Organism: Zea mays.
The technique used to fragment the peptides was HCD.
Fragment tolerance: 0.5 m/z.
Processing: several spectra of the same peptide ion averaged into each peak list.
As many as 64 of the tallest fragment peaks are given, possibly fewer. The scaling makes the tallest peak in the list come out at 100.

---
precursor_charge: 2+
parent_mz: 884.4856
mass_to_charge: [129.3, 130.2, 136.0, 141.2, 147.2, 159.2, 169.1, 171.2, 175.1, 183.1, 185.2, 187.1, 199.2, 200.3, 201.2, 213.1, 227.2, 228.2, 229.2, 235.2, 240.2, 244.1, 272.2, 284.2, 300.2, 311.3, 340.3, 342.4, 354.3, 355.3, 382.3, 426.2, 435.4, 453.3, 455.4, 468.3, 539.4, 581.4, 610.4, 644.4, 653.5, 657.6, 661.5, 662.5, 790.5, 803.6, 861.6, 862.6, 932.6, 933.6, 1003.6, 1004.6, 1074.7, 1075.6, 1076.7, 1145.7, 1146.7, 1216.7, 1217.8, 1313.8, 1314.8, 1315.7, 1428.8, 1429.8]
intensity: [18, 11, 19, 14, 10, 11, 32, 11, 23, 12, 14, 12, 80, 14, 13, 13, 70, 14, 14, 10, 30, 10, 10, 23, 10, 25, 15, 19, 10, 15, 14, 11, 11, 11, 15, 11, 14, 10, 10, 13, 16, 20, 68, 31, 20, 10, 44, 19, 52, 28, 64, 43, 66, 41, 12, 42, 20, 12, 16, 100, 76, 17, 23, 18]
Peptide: LLLDPAAAAAAEPELFR - 99%
Bond coverage: 13 of 16; Order not shown by the fragments: P13-E14, L15-F16
Assignments:
y(13): 1313.8
a(2): 199.2
y(13)+i: 1314.8
b(2): 227.2
y(5): 661.5
y(10): 1074.7
y(9): 1003.6
y(8): 932.6
y(7): 861.6
y(9)+i: 1004.6
y(11): 1145.7
y(10)+i: 1075.6
y(5)+i: 662.5
y(8)+i: 933.6
y(1): 175.1
y(14): 1428.8
y(13)²⁺: 657.6
y(11)+i: 1146.7
y(6): 790.5
y(7)+i: 862.6
y(14)+i: 1429.8
b(3): 340.3
b(4): 455.4
y(5)-NH3: 644.4
y(12): 1216.7
y(3): 435.4